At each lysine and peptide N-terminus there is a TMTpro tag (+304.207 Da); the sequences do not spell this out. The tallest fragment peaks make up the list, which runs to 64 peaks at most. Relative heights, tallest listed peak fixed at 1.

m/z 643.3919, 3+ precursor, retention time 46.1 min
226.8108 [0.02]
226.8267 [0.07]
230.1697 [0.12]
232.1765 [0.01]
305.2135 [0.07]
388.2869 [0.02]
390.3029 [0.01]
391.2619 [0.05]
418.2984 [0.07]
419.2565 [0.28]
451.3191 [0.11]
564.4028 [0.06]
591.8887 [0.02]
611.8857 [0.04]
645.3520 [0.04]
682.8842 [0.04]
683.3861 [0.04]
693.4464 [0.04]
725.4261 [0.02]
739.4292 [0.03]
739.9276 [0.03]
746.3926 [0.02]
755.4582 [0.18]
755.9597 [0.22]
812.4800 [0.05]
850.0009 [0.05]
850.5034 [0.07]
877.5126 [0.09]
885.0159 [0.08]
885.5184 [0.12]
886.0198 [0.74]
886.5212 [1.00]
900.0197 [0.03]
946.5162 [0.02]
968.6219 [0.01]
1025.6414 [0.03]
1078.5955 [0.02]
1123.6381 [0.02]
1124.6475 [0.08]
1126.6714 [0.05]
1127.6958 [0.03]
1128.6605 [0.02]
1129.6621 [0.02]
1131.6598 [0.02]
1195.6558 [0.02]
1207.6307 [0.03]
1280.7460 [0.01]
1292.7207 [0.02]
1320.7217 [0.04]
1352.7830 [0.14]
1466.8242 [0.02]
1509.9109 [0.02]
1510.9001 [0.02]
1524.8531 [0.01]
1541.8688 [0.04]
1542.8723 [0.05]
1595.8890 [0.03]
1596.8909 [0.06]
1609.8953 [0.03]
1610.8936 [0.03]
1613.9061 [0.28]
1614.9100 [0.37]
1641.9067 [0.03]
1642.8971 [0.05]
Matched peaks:
- y1 +K, 451.3191
- y2 +I, 564.4028
- y3 +E, 693.4464
- y5(2+) +GK, 591.8887
- y8 +PQ(+0.98)T, 1509.9109
- y8(2+), 755.4582
- b1 +N, 419.2565
- b3 +PQ(+0.98), 645.3520
- b4 +T, 746.3926
- b7(2+) +GKE, 682.8842
- b8(2+) +I, 739.4292
- a1, 391.2619
- cleaved tag, 305.2135
- b7(2+) isotope, 683.3861
- b8(2+) isotope, 739.9276
- y8(2+) isotope, 755.9597
Potential peptides:
  NPQ(+0.98)TGKEIK (fairly confident)
Mods: deamidation on Q3
Calculated mass: 1927.1560 Da
Precursor error: -1.1 ppm
Share of listed intensity explained: 23%
Bonds covered: 6 of 8
Neutral mass: 1927.154 Da
Stretches of unproven order: P2-Q3, G5-K6

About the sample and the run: The protease here was trypsin. Note that the instrument was Orbitrap Fusion Lumos.